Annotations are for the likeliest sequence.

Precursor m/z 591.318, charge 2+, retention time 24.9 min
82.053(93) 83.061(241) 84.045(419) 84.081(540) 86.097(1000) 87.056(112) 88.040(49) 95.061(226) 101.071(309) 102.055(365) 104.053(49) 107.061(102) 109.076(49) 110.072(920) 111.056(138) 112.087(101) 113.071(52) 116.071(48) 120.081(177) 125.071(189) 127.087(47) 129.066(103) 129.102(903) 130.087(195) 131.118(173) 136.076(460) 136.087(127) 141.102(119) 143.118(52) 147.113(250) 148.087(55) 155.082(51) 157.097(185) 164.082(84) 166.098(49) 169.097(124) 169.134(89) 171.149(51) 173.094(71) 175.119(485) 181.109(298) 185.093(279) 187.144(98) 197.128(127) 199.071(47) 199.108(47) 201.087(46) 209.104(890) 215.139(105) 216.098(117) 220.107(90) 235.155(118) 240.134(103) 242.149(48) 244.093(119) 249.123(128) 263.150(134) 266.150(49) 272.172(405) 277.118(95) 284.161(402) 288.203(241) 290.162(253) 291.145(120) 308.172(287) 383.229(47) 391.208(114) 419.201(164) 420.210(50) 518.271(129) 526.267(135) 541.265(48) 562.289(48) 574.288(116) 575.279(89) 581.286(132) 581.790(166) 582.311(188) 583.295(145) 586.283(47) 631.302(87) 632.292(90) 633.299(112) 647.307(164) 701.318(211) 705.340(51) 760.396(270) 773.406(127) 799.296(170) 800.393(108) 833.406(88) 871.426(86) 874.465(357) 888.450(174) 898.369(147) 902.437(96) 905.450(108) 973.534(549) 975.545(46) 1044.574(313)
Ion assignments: immonium E-H2O (84.045); immonium L/I (86.097); immonium E (102.055); immonium H (110.072); immonium R-NH3 (112.087); y1 (175.119); a2 (181.109); b2 (209.104); y2 (288.203); b3-H2O (290.162); b3 (308.172); b4-H2O (391.208); precursor-H2O 2+ (582.311); y8 (874.465); y9 (973.534); y10 (1044.574)
Call: HAVTGEAVELR (confidence 99%)
Formula: C50H84N16O17
Calculated mass: 1180.6200 Da
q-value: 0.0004
Stretches of unproven order: T4-E9

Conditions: The study covers Homo sapiens and Mus musculus. Conditions of this sample: strain: hiPSC-derived induced neurons; material: induced neurons; time: 3 weeks; extract: postsynaptic density fraction. Proteins were cut into peptides with trypsin. Data were collected with HCD fragmentation on Q Exactive.